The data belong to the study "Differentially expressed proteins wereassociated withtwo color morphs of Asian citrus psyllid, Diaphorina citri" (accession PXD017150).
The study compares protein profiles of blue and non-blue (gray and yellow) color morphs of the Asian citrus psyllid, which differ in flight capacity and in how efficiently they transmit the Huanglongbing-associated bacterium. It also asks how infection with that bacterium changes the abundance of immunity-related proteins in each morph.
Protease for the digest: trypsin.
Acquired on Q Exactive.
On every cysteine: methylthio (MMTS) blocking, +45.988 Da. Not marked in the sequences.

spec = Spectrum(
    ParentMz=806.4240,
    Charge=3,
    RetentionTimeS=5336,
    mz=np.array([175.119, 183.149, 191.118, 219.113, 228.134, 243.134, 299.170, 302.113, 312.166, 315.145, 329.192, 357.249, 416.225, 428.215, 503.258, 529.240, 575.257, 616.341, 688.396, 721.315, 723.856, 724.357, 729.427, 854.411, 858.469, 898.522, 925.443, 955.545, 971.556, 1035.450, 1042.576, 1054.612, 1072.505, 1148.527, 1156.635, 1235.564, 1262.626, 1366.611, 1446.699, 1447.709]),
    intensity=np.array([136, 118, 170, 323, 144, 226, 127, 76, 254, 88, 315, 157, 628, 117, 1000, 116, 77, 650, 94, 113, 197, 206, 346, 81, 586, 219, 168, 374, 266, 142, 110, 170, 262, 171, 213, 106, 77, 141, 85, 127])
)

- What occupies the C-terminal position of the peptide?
  It is arginine (R).

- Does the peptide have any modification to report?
  No reportable modification.

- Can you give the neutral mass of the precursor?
  Mass (neutral) 2416.250 Da, computed as (m/z − 1.00728) × 3.

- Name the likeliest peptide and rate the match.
  FAEGSTQWQLLNAIELLSSPGR, confident

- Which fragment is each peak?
  503.258  y5
616.341  y6
416.225  y4
858.469  y8
729.427  y7
219.113  b2
329.192  y3
971.556  y9
312.166  y3-NH3
243.134  int. IE
1156.635  y11
1148.527  b10
191.118  a2
228.134  int. LN
1035.450  b9
175.119  y1
1447.709  b13 iso1
299.170  int. LNA
428.215  int. NAIE
721.315  b7
315.145  int. QW
1446.699  b13